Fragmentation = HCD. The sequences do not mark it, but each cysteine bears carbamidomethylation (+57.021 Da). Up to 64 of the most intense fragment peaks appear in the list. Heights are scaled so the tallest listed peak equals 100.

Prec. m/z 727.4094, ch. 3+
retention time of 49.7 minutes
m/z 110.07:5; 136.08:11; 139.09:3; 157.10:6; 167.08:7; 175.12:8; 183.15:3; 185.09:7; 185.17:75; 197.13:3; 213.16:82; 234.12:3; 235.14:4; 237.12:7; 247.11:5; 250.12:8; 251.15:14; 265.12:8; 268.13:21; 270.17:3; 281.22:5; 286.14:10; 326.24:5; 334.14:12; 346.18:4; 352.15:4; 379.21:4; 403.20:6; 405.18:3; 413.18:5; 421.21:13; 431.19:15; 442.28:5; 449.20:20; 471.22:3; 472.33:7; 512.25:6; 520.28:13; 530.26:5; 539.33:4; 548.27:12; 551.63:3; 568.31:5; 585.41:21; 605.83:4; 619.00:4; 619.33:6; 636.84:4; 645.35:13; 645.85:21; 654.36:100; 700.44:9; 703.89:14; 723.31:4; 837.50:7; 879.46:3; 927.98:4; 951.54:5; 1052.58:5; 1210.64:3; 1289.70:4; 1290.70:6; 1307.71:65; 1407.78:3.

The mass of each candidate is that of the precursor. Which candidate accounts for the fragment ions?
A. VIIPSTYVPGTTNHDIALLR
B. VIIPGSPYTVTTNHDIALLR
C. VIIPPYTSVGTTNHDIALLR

A fits best. Matched b and y ions: 16 for A, 11 for B and 13 for C.

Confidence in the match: very strong, 99%
Annotation: 175.12 -> y1 +R, 472.33 -> y4 +ALL, 585.41 -> y5 +I, 700.44 -> y6 +D, 837.50 -> y7 +H, 951.54 -> y8 +N, 1052.58 -> y9 +T, 1210.64 -> y11 +GT, 605.83 -> y11++, 1307.71 -> y12 +P, 654.36 -> y12++, 703.89 -> y13++ +V, 879.46 -> y16++ +STY, 927.98 -> y17++ +P, 619.00 -> y17+++, 213.16 -> b2 +VI, 326.24 -> b3 +I, 568.31 -> y10-H2O++, 1289.70 -> y12-H2O, 645.35 -> y12-H2O++, 645.85 -> y12-NH3++, 185.17 -> a2, 157.10 -> internal-PS-CO, 167.08 -> internal-PS-H2O, 185.09 -> internal-PS, 197.13 -> internal-VP, 237.12 -> internal-TY-CO, 247.11 -> internal-TY-H2O, 265.12 -> internal-TY, 268.13 -> internal-PST-H2O, 286.14 -> internal-PST, 334.14 -> internal-STY-H2O, 352.15 -> internal-STY, 449.20 -> internal-PSTY, 471.22 -> internal-PGTTN, 548.27 -> internal-PSTYV, 110.07 -> immonium H, 136.08 -> immonium Y, 619.33 -> y17+++ M+1